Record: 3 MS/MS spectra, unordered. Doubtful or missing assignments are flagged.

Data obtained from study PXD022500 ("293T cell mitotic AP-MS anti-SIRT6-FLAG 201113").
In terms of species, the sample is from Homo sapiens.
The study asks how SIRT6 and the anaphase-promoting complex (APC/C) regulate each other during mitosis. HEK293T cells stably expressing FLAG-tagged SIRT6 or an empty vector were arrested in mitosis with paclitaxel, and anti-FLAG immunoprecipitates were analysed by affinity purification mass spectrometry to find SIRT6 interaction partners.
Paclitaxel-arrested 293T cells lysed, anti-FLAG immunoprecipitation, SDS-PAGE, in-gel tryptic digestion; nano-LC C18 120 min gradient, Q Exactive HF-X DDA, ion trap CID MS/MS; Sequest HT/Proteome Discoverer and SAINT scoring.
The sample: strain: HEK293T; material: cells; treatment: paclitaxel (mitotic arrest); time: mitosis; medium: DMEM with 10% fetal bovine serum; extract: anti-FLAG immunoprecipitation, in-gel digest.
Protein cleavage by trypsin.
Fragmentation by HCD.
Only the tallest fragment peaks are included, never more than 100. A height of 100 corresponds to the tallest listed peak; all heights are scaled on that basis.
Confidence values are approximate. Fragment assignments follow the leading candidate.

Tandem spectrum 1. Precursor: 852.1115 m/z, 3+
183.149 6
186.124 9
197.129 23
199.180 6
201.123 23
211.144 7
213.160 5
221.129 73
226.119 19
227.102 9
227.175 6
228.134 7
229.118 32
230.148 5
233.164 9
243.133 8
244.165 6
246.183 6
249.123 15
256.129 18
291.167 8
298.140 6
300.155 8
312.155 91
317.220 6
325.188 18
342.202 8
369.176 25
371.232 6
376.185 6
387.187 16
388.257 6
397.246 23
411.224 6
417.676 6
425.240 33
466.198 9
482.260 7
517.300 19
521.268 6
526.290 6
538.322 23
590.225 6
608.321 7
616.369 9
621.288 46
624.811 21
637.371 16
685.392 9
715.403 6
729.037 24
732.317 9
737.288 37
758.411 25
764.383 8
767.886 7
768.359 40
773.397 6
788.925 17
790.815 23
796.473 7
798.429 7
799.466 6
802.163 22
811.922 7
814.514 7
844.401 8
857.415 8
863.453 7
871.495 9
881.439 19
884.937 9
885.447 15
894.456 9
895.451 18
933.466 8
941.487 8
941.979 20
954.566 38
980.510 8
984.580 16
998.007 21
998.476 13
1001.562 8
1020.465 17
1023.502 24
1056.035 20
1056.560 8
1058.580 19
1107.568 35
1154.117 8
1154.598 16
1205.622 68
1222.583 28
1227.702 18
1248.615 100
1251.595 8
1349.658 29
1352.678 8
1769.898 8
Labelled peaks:
| m/z | ion |
|---|---|
| 221.129 | a2 |
| 246.183 | y2 |
| 249.123 | b2 |
| 300.155 | VEA internal |
| 312.155 | PVD internal |
| 317.220 | y3 |
| 342.202 | DIL internal |
| 371.232 | y4-NH3 |
| 388.257 | y4 |
| 425.240 | PVDI internal |
| 517.300 | y5 |
| 538.322 | PVDIL internal |
| 616.369 | y6 |
| 624.811 | y11²⁺ |
| 685.392 | PVDILF internal |
| 732.317 | PQEDYV internal |
| 767.886 | y13²⁺ |
| 884.937 | y15²⁺ |
| 894.456 | y8 |
| 941.487 | y16²⁺ |
| 1023.502 | y9 |
| 1248.615 | y11 |
| 1349.658 | y12 |
Sequences that fit:
- TFPVDILFSK(cam)TPQEDYVEAAVK [high]
Share of listed intensity explained: 32%
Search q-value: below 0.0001
Species: Homo sapiens

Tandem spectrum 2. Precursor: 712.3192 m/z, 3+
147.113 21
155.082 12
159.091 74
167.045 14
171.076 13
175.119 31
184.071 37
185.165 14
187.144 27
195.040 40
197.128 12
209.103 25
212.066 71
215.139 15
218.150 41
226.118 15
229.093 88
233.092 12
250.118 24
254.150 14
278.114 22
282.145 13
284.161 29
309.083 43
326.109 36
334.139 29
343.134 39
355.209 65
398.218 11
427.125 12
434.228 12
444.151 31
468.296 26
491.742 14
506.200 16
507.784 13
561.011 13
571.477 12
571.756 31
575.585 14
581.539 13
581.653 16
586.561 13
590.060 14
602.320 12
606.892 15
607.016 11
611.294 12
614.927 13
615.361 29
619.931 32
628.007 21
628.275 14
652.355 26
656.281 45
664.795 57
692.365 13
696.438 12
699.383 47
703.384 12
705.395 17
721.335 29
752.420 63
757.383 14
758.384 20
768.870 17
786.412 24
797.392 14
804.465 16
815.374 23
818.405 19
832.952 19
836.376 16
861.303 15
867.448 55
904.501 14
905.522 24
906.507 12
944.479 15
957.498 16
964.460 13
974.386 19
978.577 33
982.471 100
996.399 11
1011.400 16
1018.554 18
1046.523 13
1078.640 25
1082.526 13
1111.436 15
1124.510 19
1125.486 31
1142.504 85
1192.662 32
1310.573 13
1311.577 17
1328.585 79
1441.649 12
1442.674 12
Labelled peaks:
| m/z | ion |
|---|---|
| 147.113 | y1 |
| 159.091 | immonium W |
| 187.144 | TI-CO internal |
| 197.128 | TI-H2O internal |
| 209.103 | HA internal |
| 212.066 | b2-NH3 |
| 215.139 | TI internal |
| 218.150 | y2 |
| 229.093 | b2 |
| 250.118 | NY-CO internal |
| 278.114 | NY internal |
| 326.109 | b3-NH3 |
| 343.134 | b3 |
| 355.209 | y3 |
| 398.218 | HFI internal |
| 434.228 | y7²⁺ |
| 468.296 | y4 |
| 491.742 | y8²⁺ |
| 506.200 | b4 |
| 571.756 | y9²⁺ |
| 615.361 | y5 |
| 656.281 | y10-NH3²⁺ |
| 664.795 | y10²⁺ |
| 721.335 | y11²⁺ |
| 752.420 | y6 |
| 815.374 | y13²⁺ |
| 867.448 | y7 |
| 964.460 | y8-H2O |
| 982.471 | y8 |
| 1125.486 | y9-NH3 |
| 1142.504 | y9 |
| 1310.573 | y10-H2O |
| 1311.577 | y10-H2O 13C |
| 1328.585 | y10 |
Sequences that fit:
- NNNYSTIWC(cam)N(deam)DHFIHAK [very high]
Share of listed intensity explained: 52%
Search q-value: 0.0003
Species: Homo sapiens

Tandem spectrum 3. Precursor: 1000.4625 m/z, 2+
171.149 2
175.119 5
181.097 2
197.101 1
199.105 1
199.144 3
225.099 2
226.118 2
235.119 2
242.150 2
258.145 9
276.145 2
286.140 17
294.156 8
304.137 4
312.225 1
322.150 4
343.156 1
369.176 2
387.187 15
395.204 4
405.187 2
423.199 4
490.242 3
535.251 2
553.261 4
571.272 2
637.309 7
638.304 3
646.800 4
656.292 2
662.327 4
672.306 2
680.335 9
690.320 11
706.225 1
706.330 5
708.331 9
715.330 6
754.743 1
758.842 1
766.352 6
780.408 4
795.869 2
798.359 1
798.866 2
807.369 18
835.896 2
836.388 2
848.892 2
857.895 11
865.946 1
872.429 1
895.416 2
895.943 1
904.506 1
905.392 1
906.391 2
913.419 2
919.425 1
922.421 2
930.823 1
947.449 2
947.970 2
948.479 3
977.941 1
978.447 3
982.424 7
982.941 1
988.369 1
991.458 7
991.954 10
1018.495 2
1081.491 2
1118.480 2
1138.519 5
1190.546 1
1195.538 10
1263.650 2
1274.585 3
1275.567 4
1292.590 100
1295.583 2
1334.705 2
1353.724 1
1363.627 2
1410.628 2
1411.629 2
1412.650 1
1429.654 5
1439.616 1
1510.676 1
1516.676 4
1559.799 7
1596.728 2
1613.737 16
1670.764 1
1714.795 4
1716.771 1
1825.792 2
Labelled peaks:
| m/z | ion |
|---|---|
| 175.119 | y1 |
| 225.099 | SH internal |
| 235.119 | HP internal |
| 258.145 | a2 |
| 286.140 | b2 |
| 322.150 | PSH internal |
| 369.176 | b3-H2O |
| 387.187 | b3 |
| 423.199 | TPSH internal |
| 490.242 | y3 |
| 553.261 | b11²⁺ |
| 571.272 | b5 |
| 637.309 | y4 |
| 646.800 | y11²⁺ |
| 680.335 | a6 |
| 690.320 | b6-H2O |
| 706.330 | y12-H2O²⁺ |
| 708.331 | b6 |
| 715.330 | y12²⁺ |
| 758.842 | y13²⁺ |
| 766.352 | y5 |
| 798.359 | y14-H2O²⁺ |
| 798.866 | y14-NH3²⁺ |
| 807.369 | y14²⁺ |
| 848.892 | b15²⁺ |
| 857.895 | y15²⁺ |
| 919.425 | b9 |
| 922.421 | y16²⁺ |
| 982.424 | y7 |
| 991.458 | p-H2O²⁺ |
| 991.954 | p-NH3²⁺ |
| 1018.495 | b10 |
| 1081.491 | y8 |
| 1138.519 | y9 |
| 1195.538 | y10 |
| 1274.585 | y11-H2O |
| 1275.567 | y11-NH3 |
| 1292.590 | y11 |
| 1363.627 | b13 |
| 1411.629 | y12-H2O |
| 1429.654 | y12 |
| 1510.676 | b14 |
| 1516.676 | y13 |
| 1613.737 | y14 |
| 1714.795 | y15 |
| 1825.792 | b16 |
Sequences that fit:
- (cam)-VETPSHPGGVSEEFWER [moderate]
- VE(cam)TPSHPGGVSEEFWER [very low]
Positional isomers that this scan does not fully resolve.